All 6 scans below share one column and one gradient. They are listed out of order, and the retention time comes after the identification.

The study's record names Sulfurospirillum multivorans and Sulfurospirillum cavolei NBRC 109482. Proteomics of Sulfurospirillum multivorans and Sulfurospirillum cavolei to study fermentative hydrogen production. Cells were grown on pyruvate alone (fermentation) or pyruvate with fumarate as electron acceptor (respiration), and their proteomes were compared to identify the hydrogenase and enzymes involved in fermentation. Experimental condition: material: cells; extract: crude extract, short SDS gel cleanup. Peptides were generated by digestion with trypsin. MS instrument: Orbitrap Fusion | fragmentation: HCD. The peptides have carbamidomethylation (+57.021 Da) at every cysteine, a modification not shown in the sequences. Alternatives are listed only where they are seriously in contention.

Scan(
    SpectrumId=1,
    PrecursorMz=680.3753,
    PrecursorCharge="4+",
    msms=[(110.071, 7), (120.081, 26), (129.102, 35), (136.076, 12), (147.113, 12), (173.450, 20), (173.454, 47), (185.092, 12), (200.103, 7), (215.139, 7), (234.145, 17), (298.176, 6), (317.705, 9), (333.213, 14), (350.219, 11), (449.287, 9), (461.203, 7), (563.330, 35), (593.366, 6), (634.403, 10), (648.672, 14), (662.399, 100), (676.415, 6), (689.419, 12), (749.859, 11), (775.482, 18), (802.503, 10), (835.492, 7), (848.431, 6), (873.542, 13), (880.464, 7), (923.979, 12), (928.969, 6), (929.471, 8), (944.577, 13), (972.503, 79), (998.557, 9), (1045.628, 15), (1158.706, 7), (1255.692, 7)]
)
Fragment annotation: y1 +K at 147.11 | y2 +S at 234.15 | y3 +V at 333.21 | y5 +FI at 593.37 | y7 +LE at 835.49 | y8 +Y at 998.56 | y10 +EK at 1255.69 | y14^2+ at 880.46 | y15^2+ +S at 923.98 | y16^2+ +P at 972.50 | y16^3+ at 648.67 | b3 +VLH at 350.22 | b4 +V at 449.29 | b5 +N at 563.33 | b6 +V at 662.40 | b7 +L at 775.48 | y1-H2O at 129.10 | y4-NH3^2+ at 215.14 | a6 at 634.40 | PS internal at 185.09 | LPS internal at 298.18 | PSFE internal at 461.20 | imm(H) at 110.07 | imm(F) at 120.08 | imm(Y) at 136.08
Candidate: VLHVNVLPSFEEVEKYLEFIVSK [0.99]
Elution time: 107.1 minutes

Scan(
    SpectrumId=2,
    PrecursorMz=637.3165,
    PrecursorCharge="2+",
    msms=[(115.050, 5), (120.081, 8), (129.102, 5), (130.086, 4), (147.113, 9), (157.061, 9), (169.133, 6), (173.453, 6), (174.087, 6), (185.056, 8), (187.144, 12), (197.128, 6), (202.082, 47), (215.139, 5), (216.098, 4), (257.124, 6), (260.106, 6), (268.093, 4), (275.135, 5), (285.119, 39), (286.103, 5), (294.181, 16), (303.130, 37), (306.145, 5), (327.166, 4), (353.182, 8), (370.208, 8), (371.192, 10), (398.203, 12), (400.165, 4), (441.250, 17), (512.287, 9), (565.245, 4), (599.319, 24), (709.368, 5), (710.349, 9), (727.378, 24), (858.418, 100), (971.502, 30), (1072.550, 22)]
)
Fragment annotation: y1 +K at 147.11 | y2 +F at 294.18 | y3 +F at 441.25 | y4 +A at 512.29 | y5 +S at 599.32 | y6 +Q at 727.38 | y7 +M at 858.42 | y8 +I at 971.50 | y9 +T at 1072.55 | b2 +SN at 202.08 | b3 +T at 303.13 | y1-H2O at 129.10 | y1-NH3 at 130.09 | y6-H2O at 709.37 | y6-NH3 at 710.35 | b2-NH3 at 185.06 | b3-H2O at 285.12 | b3-NH3 at 286.10 | b4-H2O at 398.20 | a2 at 174.09 | a3 at 275.14 | TI-CO internal at 187.14 | TI-H2O internal at 197.13 | TI internal at 215.14 | NT internal at 216.10 | MQ internal at 260.11 | SAF internal at 306.15 | imm(F) at 120.08
Candidate: SNTIMQSAFFK [0.99]
Elution time: 53.6 minutes

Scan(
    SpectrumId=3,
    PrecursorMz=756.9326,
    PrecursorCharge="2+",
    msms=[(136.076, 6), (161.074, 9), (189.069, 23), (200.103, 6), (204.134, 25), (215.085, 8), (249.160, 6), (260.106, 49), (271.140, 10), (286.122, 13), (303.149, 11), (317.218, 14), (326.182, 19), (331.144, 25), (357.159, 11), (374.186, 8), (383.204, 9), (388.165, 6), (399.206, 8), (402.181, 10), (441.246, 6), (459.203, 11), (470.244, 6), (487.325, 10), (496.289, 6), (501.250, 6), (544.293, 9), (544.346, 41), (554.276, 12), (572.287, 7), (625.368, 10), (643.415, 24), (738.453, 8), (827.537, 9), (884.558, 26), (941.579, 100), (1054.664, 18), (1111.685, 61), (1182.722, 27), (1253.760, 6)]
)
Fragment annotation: y2 +GK at 204.13 | y3 +I at 317.22 | y5 +GL at 487.33 | y6 +G at 544.35 | y7 +V at 643.42 | y9 +AL at 827.54 | y10 +G at 884.56 | y11 +G at 941.58 | y12 +L at 1054.66 | y13 +G at 1111.69 | y14 +A at 1182.72 | y15 +A at 1253.76 | b2 +GM at 189.07 | b3 +A at 260.11 | b4 +A at 331.14 | b5 +A at 402.18 | b6 +G at 459.20 | b7 +L at 572.29 | b7-H2O at 554.28 | a2 at 161.07 | a4 at 303.15 | a5 at 374.19 | a7 at 544.29 | AAG internal at 200.10 | AAAG internal at 271.14
Candidate: GMAAAGLGGALVGGLIGK [0.99]
Elution time: 72.6 minutes

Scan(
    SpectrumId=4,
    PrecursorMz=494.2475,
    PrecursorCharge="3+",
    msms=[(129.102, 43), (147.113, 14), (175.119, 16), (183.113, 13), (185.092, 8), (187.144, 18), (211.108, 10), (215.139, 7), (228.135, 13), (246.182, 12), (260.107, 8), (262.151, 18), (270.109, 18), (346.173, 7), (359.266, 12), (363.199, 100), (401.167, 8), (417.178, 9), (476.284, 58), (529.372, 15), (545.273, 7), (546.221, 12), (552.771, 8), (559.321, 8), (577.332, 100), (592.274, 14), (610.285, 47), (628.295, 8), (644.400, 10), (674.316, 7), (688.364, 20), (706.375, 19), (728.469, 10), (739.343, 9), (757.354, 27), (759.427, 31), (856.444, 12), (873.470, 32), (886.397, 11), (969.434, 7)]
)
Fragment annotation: y1 +R at 175.12 | y2 +S at 262.15 | y3 +T at 363.20 | y4 +L at 476.28 | y5 +T at 577.33 | y6 +E at 706.38 | b6 at 628.30 | y3-NH3 at 346.17 | y5-H2O at 559.32 | y6-H2O at 688.36 | y10-H2O^2+ at 552.77 | b7-H2O at 757.35 | b8-H2O at 886.40 | TL-CO internal at 187.14 | TL internal at 215.14 | PGD internal at 270.11 | PGDF internal at 417.18 | PGDFE internal at 546.22
Candidate: ETKPGDFETLTSR [0.99]
Another precursor seems to contribute: LNDDGIIVK/2 at m/z 493.78, with y1 at 147.11 | b2 at 228.14 | y2 at 246.18 | y3 at 359.27 | y5 at 529.37 | y6 at 644.40 | y7 at 759.43 | y8 at 873.47
Elution time: 34.9 minutes

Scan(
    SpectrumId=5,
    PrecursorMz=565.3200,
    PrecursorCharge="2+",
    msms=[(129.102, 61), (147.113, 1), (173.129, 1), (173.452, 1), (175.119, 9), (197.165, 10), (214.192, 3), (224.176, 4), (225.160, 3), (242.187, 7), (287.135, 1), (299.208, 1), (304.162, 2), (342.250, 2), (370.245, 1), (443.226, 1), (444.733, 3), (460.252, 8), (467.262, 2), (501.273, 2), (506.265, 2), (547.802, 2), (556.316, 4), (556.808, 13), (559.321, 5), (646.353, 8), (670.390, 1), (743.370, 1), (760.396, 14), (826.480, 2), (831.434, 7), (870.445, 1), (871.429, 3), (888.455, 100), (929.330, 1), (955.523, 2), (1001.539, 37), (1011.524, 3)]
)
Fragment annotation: y1 +R at 175.12 | y2 +E at 304.16 | y4 +GV at 460.25 | y5 +V at 559.32 | y6 +S at 646.35 | y7 +N at 760.40 | y8 +A at 831.43 | y9 +G at 888.46 | y9^2+ at 444.73 | y10 +I at 1001.54 | y10^2+ at 501.27 | b2 +KI at 242.19 | b3 +G at 299.21 | b4 +A at 370.25 | b7 +NSV at 670.39 | b9 +GV at 826.48 | b10 +E at 955.52 | y2-NH3 at 287.14 | y4-NH3 at 443.23 | y7-NH3 at 743.37 | y9-H2O at 870.45 | y9-NH3 at 871.43 | b2-H2O at 224.18 | b2-NH3 at 225.16 | b5-NH3 at 467.26 | a2 at 214.19 | a4 at 342.25 | p-H2O^2+ at 556.32 | p-NH3^2+ at 556.81
Candidate: KIGANSVGVER [0.99]
Elution time: 22.0 minutes

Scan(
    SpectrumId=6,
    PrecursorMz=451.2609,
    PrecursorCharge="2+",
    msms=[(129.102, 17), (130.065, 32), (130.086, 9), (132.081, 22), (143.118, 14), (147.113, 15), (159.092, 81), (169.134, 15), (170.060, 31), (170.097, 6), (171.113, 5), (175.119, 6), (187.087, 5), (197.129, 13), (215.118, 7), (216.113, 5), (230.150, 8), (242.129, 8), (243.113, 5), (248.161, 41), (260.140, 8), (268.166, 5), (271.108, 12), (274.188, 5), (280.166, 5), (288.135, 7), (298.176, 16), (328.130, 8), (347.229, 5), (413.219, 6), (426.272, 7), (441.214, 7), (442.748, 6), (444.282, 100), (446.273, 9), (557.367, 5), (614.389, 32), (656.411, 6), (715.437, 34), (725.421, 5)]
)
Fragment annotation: y1 +K at 147.11 | y2 +T at 248.16 | y3 +V at 347.23 | y4 +P at 444.28 | y5 +I at 557.37 | y6 +G at 614.39 | y7 +T at 715.44 | b2 +WT at 288.14 | y1-H2O at 129.10 | y1-NH3 at 130.09 | y2-H2O at 230.15 | y4-H2O at 426.27 | a2 at 260.14 | p-NH3^2+ at 442.75 | GI-CO internal at 143.12 | PV-CO internal at 169.13 | GI internal at 171.11 | PV internal at 197.13 | GIP internal at 268.17 | PVT-H2O internal at 280.17 | PVT internal at 298.18 | imm(W) at 159.09
Candidate: WTGIPVTK [0.99]
Elution time: 37.3 minutes